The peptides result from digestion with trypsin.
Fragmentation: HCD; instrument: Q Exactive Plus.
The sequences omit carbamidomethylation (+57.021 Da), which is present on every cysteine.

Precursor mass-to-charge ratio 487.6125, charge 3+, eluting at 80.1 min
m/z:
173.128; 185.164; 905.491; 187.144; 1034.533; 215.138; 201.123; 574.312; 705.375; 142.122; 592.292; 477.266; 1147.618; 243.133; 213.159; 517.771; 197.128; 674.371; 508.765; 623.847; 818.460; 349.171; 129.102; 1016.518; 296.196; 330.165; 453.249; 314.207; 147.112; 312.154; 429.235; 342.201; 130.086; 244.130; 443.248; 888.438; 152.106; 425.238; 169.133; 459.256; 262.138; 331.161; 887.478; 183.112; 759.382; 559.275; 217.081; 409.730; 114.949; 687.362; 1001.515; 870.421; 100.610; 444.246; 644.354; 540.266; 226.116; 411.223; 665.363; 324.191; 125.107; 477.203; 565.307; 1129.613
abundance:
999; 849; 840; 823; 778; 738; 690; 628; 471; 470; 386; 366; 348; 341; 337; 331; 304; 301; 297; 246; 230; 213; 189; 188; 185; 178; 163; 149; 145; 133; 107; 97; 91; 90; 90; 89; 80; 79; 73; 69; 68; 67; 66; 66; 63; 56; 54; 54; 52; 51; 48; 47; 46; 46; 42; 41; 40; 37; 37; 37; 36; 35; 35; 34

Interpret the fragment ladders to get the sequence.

For precursor m/z 487.6125 and charge 3+: neutral mass 1459.816 Da.

The y series goes from the C-terminus, and its starting value is water plus a proton (19.018):
y1 147.112: +128.094 = K
y2 262.138: +115.026 = D
y3 349.171: +87.033 = S
y4 477.266: +128.095 = K
y5 592.292: +115.026 = D
y6 705.375: +113.083 = L/I
y7 818.460: +113.085 = L/I
y8 905.491: +87.031 = S
y9 1034.533: +129.042 = E
y10 1147.618: +113.085 = L/I
From the last y ion up to MH+: 313.20 = residues not identified by this step

The b series goes from the N-terminus, and its starting value is a proton (1.007):
b2 215.138: +214.131 = maybe L/I + T; order not shown
b3 314.207: +99.069 = V

That gives <gap 214.131>VLESLLDKSDK; these steps do not settle the rest. Leu and Ile weigh the same, so both are written L.

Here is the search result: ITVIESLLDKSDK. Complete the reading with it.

214.131 Da is IT, whose residues add up to 214.132.
Total: 1459.813 Da calculated, 1459.816 Da from the precursor.

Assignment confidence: near certain
What each peak is:
129.102 → y1-H2O+
130.086 → y1-NH3+
147.112 → y1+
173.128 → internal-TV-CO
183.112 → internal-TV-H2O
185.164 → internal-VI-CO
187.144 → a2+
197.128 → b2-H2O+
201.123 → internal-TV
213.159 → internal-VI
215.138 → b2+
217.081 → internal-ES
243.133 → internal-IE
244.130 → y2-H2O+
262.138 → y2+
296.196 → b3-H2O+
312.154 → internal-IES-H2O
314.207 → b3+
324.191 → internal-VIE-H2O
330.165 → internal-IES
331.161 → y3-H2O+
342.201 → internal-VIE
349.171 → y3+
409.730 → y7++
429.235 → internal-VIES
443.248 → internal-TVIE
444.246 → y8-H2O++
453.249 → y8++
459.256 → y4-H2O+
477.266 → y4+
508.765 → y9-H2O++
517.771 → y9++
565.307 → y10-H2O++
574.312 → y10++
592.292 → y5+
623.847 → y11++
665.363 → y12-H2O++
674.371 → y12++
687.362 → y6-H2O+
705.375 → y6+
818.460 → y7+
887.478 → y8-H2O+
905.491 → y8+
1016.518 → y9-H2O+
1034.533 → y9+
1129.613 → y10-H2O+
1147.618 → y10+